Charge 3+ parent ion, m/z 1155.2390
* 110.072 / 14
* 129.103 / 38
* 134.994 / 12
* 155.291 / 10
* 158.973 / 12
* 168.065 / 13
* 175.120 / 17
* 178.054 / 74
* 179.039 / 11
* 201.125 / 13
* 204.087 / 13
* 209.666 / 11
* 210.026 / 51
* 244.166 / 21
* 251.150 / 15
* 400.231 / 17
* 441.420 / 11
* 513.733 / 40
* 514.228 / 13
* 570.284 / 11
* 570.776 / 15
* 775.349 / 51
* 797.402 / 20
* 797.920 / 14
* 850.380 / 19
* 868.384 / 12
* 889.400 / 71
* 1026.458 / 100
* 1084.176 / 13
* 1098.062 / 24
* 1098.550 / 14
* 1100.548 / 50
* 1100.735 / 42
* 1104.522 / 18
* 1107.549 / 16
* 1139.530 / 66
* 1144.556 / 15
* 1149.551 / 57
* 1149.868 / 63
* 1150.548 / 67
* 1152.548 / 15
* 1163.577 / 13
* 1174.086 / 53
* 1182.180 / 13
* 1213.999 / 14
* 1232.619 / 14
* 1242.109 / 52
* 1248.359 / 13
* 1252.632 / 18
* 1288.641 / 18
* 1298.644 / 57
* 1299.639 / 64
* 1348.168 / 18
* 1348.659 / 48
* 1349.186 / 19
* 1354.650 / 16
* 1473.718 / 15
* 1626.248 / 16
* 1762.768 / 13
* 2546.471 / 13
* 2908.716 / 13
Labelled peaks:
1026.458: y10
889.400: y9
1139.530: y11
1298.644: y23++
1149.551: parent-NH3+++
1242.109: y22++
775.349: y8
1348.659: y24++ isotope
513.733: y10++
244.166: a3
797.402: y15++
850.380: b8-H2O
1348.168: y24++
1252.632: y12
175.120: y1
400.231: y4
110.072: immonium H
868.384: b8
570.284: y11++
Best hit: LTGSC[Carbamidomethyl]SYVLFQNKEQDLEVILHNGAC[Carbamidomethyl]SPGAR
Posterior probability: 0.90
Mods: carbamidomethylation on C5 and carbamidomethylation on C26 | Chemical formula: C148H235N43O49S2 | Monoisotopic mass: 3462.6660 Da | Mass error: +8.4 ppm | From protein: von Willebrand factor (VWF, P04275) | Position in protein: 1968-1998 | Protein's organism: Homo sapiens

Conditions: The specimen is from Homo sapiens. Sample details: strain: HUVEC; material: endothelial cell lysate immunoprecipitate; treatment: untreated; time: 0 min; extract: control IP (mouse IgG); method: nanoLC-MS/MS Q Exactive, label-free DDA. Cleaved with trypsin. Fragmented using HCD.